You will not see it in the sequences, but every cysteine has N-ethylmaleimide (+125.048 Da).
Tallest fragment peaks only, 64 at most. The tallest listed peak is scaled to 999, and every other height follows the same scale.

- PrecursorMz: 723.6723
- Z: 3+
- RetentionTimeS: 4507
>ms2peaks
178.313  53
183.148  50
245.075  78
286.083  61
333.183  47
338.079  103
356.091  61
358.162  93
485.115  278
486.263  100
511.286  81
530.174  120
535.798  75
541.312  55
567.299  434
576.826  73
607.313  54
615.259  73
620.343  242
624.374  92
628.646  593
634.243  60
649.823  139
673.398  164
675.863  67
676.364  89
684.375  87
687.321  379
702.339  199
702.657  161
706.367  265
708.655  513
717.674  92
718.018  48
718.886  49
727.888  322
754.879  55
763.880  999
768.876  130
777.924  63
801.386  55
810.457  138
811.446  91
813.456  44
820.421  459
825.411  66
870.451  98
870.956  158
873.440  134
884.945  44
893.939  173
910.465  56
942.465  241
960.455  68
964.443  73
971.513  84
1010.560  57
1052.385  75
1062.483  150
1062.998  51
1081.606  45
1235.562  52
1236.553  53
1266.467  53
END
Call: CGPM[Oxidation]IDLCVGPHIPHTGR
Est. probability: 0.99
Close rivals: none
Chemical formula: C93H145N27O27S3
Matched intensity: 45%
Cleavages seen: 9 of 17
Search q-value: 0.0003
What each peak is:
* 286.083 = b2
* 486.263 = y9^2+
* 530.174 = b4
* 535.798 = y10^2+
* 567.299 = y5
* 628.646 = y16^3+
* 649.823 = y11^2+
* 702.339 = p-CH4SO^3+
* 706.367 = y12^2+
* 717.674 = p-H2O^3+
* 754.879 = y13-H2O^2+
* 763.880 = y13^2+
* 820.421 = y14^2+
* 893.939 = y15^2+
* 910.465 = y16-CH4SO^2+
* 942.465 = y16^2+
* 971.513 = y9

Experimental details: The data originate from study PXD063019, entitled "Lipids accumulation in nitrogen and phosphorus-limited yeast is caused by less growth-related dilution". Species in the dataset: Yarrowia lipolytica and Rhodotorula toruloides. Sample details: strain: IFO0880; material: cells; method: label-free data-dependent acquisition, Orbitrap Fusion Lumos. Proteolytic enzyme: trypsin. Precursor fragmentation: HCD.